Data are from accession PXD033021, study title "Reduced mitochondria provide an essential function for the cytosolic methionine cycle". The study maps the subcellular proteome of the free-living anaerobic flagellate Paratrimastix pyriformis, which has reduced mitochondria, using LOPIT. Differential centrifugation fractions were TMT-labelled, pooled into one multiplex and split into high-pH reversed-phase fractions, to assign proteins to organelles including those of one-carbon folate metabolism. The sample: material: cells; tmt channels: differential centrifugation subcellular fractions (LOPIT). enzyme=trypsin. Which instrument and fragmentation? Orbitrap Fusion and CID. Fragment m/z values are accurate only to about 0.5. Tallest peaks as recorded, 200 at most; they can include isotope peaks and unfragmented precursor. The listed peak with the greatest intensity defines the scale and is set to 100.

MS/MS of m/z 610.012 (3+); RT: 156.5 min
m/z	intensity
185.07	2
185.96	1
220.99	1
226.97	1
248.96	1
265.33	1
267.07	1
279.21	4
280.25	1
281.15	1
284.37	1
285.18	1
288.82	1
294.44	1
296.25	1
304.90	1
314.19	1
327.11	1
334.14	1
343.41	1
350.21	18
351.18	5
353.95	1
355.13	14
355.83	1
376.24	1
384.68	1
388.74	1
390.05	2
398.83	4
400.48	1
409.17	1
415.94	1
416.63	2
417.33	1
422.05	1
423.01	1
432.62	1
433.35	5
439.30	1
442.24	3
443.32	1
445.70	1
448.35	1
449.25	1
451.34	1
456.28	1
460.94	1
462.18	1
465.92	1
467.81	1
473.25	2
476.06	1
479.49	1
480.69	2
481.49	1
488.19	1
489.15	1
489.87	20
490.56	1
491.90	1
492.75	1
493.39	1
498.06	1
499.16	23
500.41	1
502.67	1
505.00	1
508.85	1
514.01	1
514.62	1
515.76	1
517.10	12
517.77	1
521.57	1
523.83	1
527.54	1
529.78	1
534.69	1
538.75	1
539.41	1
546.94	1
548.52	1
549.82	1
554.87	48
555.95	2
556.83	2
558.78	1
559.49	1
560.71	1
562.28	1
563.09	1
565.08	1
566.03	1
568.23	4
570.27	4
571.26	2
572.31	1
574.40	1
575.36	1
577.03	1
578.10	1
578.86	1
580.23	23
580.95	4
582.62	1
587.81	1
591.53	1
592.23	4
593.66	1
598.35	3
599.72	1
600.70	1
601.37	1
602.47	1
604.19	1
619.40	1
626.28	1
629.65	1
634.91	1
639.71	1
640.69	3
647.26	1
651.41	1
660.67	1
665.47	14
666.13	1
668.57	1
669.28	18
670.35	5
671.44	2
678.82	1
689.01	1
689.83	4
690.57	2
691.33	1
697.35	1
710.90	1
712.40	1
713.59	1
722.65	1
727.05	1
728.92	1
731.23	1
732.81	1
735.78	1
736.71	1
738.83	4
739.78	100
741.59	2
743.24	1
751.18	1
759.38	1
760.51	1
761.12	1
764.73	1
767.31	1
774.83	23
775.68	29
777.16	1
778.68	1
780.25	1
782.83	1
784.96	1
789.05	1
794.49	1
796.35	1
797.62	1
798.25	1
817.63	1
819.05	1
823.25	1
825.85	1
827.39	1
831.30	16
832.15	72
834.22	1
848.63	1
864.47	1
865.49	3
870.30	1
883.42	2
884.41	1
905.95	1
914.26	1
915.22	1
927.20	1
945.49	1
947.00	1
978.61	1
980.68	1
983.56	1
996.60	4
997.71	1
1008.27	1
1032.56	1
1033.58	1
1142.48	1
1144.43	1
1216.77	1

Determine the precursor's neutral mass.
Take the m/z, subtract 1.00728, multiply what remains by 3, and you get 1827.014 Da.

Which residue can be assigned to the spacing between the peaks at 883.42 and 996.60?
The spacing comes out at 113.18. That corresponds to leucine or isoleucine (L/I), residue mass 113.08.

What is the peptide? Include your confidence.
[TMT6plex]-ILNPESLYGIPVFH
Reliability: firm, 99%

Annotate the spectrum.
[(442.24, "b6++"), (489.87, "b7-H2O++"), (499.16, "y4"), (517.10, "y9++"), (570.27, "b3"), (571.26, "b3 M+1"), (580.23, "b8++"), (665.47, "b10++"), (669.28, "y6"), (670.35, "y6 M+1"), (865.49, "b6-H2O"), (883.42, "b6"), (884.41, "b6 M+1"), (996.60, "b7"), (997.71, "b7 M+1")]

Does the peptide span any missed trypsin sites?
Zero missed sites.

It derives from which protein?
Aldose reductase A (PAPYR_6371, A0ABQ8UFD7), residues 692 to 705.

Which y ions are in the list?
y4, y6 and y9.

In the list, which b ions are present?
b3, b6, b7, b8 and b10.